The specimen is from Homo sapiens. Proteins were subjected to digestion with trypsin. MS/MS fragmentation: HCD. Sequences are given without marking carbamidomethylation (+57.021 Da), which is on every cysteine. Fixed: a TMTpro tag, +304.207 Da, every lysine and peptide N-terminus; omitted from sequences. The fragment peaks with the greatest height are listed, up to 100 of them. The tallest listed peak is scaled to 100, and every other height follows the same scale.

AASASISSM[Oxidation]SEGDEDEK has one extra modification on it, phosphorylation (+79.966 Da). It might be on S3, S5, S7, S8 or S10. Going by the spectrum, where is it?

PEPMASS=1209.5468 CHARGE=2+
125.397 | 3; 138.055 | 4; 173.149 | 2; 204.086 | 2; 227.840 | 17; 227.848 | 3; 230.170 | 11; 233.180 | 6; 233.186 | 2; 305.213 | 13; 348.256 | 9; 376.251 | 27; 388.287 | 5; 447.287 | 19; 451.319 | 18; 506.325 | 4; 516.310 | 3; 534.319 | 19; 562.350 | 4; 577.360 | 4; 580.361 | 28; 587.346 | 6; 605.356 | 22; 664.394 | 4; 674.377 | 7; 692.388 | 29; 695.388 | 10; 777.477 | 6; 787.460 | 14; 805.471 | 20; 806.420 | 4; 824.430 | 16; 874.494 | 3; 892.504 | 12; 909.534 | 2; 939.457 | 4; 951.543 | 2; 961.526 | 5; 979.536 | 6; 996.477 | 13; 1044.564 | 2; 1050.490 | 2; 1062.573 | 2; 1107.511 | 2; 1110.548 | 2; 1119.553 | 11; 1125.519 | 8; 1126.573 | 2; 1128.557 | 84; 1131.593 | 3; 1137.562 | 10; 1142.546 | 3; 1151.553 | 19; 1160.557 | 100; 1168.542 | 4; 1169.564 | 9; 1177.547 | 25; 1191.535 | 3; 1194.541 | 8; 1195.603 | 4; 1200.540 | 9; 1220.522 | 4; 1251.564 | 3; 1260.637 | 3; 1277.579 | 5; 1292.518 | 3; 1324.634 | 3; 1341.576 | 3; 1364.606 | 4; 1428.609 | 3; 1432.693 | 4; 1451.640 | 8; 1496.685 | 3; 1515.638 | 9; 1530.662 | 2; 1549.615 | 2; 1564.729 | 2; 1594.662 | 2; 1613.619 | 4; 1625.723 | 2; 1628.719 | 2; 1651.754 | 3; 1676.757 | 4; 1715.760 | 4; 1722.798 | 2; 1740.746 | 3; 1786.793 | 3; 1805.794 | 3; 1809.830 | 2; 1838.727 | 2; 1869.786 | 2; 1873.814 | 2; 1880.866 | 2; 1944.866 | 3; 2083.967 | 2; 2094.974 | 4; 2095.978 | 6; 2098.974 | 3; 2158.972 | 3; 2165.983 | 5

The observation of b8+ at 979.536, b9+ at 1126.573 and y8+ at 1292.518 is consistent with S10 and inconsistent with S8. The assignment to S10 agrees with b7+ at 892.504, b8+ at 979.536 and y8+ at 1292.518, while the assignment to S7 does not. Compatible with b5+ at 692.388, b6+ at 805.471 and b7+ at 892.504: S10. Not compatible: S5. The modification resides on S10; written in full, AASASISSM[Oxidation]S[Phospho]EGDEDEK.

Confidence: 99%
Annotated peaks: intact tag = 305.21; a1+ = 348.26; b1+ = 376.25; b2+ = 447.29; y1+ = 451.32; a3+ = 506.33; b3-H2O+ = 516.31; b3+ = 534.32; y2-H2O+ = 562.35; a4+ = 577.36; y2+ = 580.36; b4-H2O+ = 587.35; b4+ = 605.36; a5+ = 664.39; b5-H2O+ = 674.38; b5+ = 692.39; y3+ = 695.39; a6+ = 777.48; b6-H2O+ = 787.46; b6+ = 805.47; y4-H2O+ = 806.42; y4+ = 824.43; b7-H2O+ = 874.49; b7+ = 892.50; y5+ = 939.46; a8+ = 951.54; b8-H2O+ = 961.53; b8+ = 979.54; y6+ = 996.48; b9-CH4SO+ = 1062.57; y7-H2O+ = 1107.51; y7+ = 1125.52; b9+ = 1126.57; prec-H3PO4++ = 1160.56; prec-CH4SO++ = 1177.55; y8-H3PO4+ = 1194.54; prec-H2O++ = 1200.54; y8+ = 1292.52; b11-H3PO4+ = 1324.63; y9-H3PO4+ = 1341.58; y10-H3PO4+ = 1428.61; b13-H3PO4+ = 1496.69; y11-H3PO4+ = 1515.64; b13-CH4SO+ = 1530.66; y11-CH4SO+ = 1549.62; b13+ = 1594.66; y11+ = 1613.62; b14-H3PO4+ = 1625.72; y12-H3PO4+ = 1628.72; y13-H3PO4+ = 1715.76; b15-H3PO4+ = 1740.75; y14-H3PO4+ = 1786.79; b15+ = 1838.73; b16-H3PO4+ = 1869.79; y15-H3PO4+ = 1873.81; y16-H3PO4+ = 1944.87